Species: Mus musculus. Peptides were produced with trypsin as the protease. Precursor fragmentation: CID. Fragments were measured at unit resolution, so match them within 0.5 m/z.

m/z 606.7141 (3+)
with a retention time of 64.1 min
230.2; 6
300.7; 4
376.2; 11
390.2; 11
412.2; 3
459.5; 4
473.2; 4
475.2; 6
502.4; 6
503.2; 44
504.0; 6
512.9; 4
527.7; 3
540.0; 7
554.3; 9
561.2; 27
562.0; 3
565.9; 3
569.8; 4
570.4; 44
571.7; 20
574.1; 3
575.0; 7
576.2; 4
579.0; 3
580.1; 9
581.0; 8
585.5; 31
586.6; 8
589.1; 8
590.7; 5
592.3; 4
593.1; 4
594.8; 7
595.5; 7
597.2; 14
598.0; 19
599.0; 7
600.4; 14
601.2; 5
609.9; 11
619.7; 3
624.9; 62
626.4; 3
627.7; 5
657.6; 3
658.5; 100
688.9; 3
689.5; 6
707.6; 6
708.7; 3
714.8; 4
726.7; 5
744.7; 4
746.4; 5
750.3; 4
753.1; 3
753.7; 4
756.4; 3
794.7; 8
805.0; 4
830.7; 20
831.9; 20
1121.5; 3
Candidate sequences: {"[TMT6plex]-C[Carbamidomethyl]LPPPPK[TMT6plex]PPK[TMT6plex]": "99%"}
Modified residues: a TMT 6/10/11-plex tag on the N-terminus, carbamidomethylation on C1, a TMT 6/10/11-plex tag on K7 and a TMT 6/10/11-plex tag on K10; Precursor mass error: -0.1 ppm; Source protein: Large ribosomal subunit protein uL10m (Mrpl10, Q3TBW2); Protein's organism: Mus musculus; Measured neutral mass: 1817.120 Da; Stretches of unproven order: P6-K7
Peaks accounted for:
- y8^2+, 658.5
- b7^2+, 624.9
- b2, 503.2
- y3, 570.4
- y6^2+, 561.2
- b3, 600.4
- b1, 390.2
- y7^2+, 609.9
- y1, 376.2
- a2, 475.2
- b2 isotope, 504.0
- y2, 473.2
- y5^2+, 512.9